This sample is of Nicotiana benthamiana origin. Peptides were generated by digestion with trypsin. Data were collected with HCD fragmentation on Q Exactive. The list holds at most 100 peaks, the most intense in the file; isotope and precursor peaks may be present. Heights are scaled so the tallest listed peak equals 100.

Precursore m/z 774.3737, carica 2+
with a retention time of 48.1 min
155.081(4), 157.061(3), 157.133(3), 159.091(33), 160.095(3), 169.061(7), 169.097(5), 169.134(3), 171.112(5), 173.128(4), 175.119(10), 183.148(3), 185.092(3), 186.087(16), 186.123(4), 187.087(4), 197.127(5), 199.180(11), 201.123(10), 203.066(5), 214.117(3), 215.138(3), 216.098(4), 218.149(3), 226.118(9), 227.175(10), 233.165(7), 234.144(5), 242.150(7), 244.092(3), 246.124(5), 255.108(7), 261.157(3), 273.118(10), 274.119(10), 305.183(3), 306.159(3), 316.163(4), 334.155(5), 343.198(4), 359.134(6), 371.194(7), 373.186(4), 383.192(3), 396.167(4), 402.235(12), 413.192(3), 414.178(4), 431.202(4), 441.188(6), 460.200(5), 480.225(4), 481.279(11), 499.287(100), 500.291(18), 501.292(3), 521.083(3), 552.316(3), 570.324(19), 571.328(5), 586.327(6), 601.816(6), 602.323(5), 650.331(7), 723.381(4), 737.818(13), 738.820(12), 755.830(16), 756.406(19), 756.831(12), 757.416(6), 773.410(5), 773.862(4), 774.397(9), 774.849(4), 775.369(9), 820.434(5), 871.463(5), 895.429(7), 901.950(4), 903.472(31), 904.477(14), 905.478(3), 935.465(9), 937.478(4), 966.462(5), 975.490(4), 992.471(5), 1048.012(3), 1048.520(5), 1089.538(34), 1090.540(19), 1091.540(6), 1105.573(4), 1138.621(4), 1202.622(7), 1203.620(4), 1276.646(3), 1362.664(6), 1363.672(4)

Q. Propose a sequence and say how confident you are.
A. GQSWWFWAPPGTK
Conf.: confident, 99%

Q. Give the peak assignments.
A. 305.183 = y3+; 402.235 = y4+; 499.287 = y5+; 570.324 = y6+; 756.406 = y7+; 903.472 = y8+; 1362.664 = y11+; 186.087 = b2+; 273.118 = b3+; 481.279 = y5-H2O+; 552.316 = y6-H2O+; 169.061 = b2-NH3+; 255.108 = b3-H2O+; 441.188 = b4-H2O+; 155.081 = internal PG; 169.097 = internal AP; 216.098 = internal QS; 246.124 = internal SW-CO; 274.119 = internal SW; 306.159 = internal WF-CO; 334.155 = internal WF; 460.200 = internal SWW; 159.091 = imm W; 160.095 = imm W M+1; 500.291 = y5+ M+1; 501.292 = y5+ M+2; 571.328 = y6+ M+1; 757.416 = y7+ M+1; 904.477 = y8+ M+1; 905.478 = y8+ M+2; 1363.672 = y11+ M+1

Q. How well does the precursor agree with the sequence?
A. The error is -1.9 ppm, given a calculated m/z of 774.3751.

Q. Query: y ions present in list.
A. y3, y4, y5, y6, y7, y8 and y11.